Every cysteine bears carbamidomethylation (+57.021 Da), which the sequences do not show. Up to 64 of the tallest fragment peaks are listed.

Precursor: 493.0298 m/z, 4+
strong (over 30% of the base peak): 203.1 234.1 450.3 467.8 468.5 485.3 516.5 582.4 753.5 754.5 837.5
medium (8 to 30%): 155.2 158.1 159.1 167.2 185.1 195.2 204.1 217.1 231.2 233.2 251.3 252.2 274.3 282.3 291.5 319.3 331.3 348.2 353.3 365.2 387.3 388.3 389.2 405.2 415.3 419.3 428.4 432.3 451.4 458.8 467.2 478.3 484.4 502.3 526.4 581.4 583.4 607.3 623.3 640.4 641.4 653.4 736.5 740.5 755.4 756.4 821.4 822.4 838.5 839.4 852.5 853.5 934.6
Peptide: NK[+8.0142]PGPYSSVPPPSAPPPK[+8.0142]K[+8.0142] (very high, 99%)
Modified residues: a heavy SILAC label on K2, a heavy SILAC label on K18 and a heavy SILAC label on K19; Elemental formula: C72[13C]18H141N17[15N]6O25; Mass error: +0.3 ppm; Neutral mass: 1968.090 Da
Assignments: y1 (155.2), b4 2+ (203.1), b2-H2O (233.2), b2-NH3 (234.1), b3 (348.2), b4-H2O (387.3), y3 (388.3), b4 (405.2), y8 2+ (419.3), y9 2+ (467.8), y4 (485.3), b5 (502.3), y10 2+ (516.5), y5 (582.4), y5 M+1 (583.4), y6 (653.4), y7 (740.5), b8-H2O (821.4), y8 (837.5), y8 M+1 (838.5), y9 (934.6)

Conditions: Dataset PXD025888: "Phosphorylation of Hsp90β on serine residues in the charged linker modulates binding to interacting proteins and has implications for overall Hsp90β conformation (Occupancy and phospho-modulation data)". Sample origin: Homo sapiens. Mass spectrometer used: Orbitrap Fusion. Fragment masses are of low resolution, good to about 0.5 m/z.